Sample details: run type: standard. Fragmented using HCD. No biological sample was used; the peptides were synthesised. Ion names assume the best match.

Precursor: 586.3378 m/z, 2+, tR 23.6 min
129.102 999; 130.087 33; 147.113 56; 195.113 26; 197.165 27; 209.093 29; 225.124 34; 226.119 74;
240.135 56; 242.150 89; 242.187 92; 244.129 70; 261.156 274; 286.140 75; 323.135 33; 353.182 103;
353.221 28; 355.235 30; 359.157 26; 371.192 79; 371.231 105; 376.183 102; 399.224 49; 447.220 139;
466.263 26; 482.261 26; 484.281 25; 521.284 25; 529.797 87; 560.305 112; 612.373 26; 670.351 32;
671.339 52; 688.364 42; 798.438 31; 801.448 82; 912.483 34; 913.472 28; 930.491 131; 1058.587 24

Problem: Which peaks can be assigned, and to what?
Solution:
- 147.113: y1+
- 261.156: y2+
- 376.183: y3+
- 447.220: y4+
- 560.305: y5+
- 688.364: y6+
- 801.448: y7+
- 930.491: y8+
- 1058.587: y9+
- 529.797: y9++
- 242.187: b2+
- 371.231: b3+
- 612.373: b5+
- 129.102: y1-H2O+
- 130.087: y1-NH3+
- 244.129: y2-NH3+
- 359.157: y3-NH3+
- 670.351: y6-H2O+
- 671.339: y6-NH3+
- 912.483: y8-H2O+
- 913.472: y8-NH3+
- 521.284: y9-NH3++
- 353.221: b3-H2O+
- 242.150: LQ internal
- 353.182: ELQ-H2O internal
- 355.235: LQL internal
- 371.192: ELQ internal
- 484.281: ELQL internal

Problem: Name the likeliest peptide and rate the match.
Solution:
1) IKELQLADNK 99%

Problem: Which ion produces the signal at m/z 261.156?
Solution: That's y2+ at m/z 261.156, in other words the last 2 residues (NK), charge 1+.